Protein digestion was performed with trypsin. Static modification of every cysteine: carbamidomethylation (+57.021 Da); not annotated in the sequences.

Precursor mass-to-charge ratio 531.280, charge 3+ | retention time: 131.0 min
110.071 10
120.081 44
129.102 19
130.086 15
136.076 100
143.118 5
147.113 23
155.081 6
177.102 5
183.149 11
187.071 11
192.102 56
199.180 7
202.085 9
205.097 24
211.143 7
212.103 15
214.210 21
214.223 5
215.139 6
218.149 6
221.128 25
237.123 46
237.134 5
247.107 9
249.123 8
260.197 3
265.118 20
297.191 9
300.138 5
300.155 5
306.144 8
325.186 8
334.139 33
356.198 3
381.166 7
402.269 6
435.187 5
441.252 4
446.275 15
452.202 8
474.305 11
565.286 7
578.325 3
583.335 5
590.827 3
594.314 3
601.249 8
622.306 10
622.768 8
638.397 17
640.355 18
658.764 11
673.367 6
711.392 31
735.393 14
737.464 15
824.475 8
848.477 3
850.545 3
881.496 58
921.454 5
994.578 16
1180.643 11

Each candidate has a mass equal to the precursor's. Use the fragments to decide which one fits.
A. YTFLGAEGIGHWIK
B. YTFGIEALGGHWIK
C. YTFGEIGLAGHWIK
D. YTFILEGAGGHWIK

C, which is YTFGEIGLAGHWIK. Matched b and y ions stand at 8 for A, 10 for B, 14 for C and 8 for D.

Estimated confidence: 0.99
What each peak is:
| m/z | ion |
|---|---|
| 110.071 | immonium H |
| 120.081 | immonium F |
| 129.102 | y1-H2O |
| 130.086 | y1-NH3 |
| 136.076 | immonium Y |
| 147.113 | y1 |
| 177.102 | int. FG-CO |
| 187.071 | int. GE |
| 205.097 | int. FG |
| 221.128 | int. TF-CO |
| 237.123 | a2 |
| 247.107 | b2-H2O |
| 249.123 | int. TF |
| 260.197 | y2 |
| 265.118 | b2 |
| 300.155 | int. GEI |
| 306.144 | int. TFG |
| 334.139 | int. FGE |
| 356.198 | y6^2 |
| 381.166 | int. GHW |
| 435.187 | int. TFGE |
| 441.252 | y8^2 |
| 446.275 | y3 |
| 452.202 | int. AGHW |
| 583.335 | y4 |
| 590.827 | y11^2 |
| 640.355 | y5 |
| 711.392 | y6 |
| 824.475 | y7 |
| 881.496 | y8 |
| 994.578 | y9 |
| 1180.643 | y11 |